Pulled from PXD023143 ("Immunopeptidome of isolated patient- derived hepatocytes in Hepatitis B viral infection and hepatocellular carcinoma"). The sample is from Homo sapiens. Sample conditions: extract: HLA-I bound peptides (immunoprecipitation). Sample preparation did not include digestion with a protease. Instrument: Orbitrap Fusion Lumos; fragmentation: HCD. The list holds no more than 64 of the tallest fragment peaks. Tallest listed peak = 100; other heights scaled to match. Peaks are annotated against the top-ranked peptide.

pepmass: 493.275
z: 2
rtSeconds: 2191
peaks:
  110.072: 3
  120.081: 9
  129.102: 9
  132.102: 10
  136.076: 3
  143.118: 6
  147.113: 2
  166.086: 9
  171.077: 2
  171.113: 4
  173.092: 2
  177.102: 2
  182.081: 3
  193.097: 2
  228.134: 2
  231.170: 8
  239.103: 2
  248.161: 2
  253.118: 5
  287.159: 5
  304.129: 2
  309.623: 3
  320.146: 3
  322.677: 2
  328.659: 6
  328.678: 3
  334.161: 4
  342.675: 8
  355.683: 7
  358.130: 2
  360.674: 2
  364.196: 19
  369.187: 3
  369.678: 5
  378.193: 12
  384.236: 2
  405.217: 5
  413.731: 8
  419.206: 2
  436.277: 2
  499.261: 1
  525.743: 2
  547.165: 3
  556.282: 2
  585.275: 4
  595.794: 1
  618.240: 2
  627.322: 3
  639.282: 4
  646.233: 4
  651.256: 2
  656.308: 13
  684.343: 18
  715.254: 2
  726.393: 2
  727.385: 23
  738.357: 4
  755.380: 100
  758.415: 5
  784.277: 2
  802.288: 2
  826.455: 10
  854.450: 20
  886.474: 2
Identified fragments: 755.38 = b7, 727.39 = a7, 854.45 = b8, 684.34 = b6, 378.19 = b7++, 826.46 = a8, 132.10 = y1, 231.17 = y2, 342.68 = b6++, 143.12 = int. AV-CO, 758.42 = y7, 369.68 = b7-NH3++, 334.16 = b6-NH3++, 171.11 = int. AV, 738.36 = b7-NH3, 369.19 = b7-H2O++, 384.24 = b3, 228.13 = b2, 886.47 = y8, 556.28 = b5, 499.26 = b4
Proposed peptide: VQRDGQAVL
Certainty: confident
Theoretical neutral mass: 984.5352 Da
Cleavages seen: 8 of 8
Precursor neutral mass: 984.535 Da
Order taken from the database: none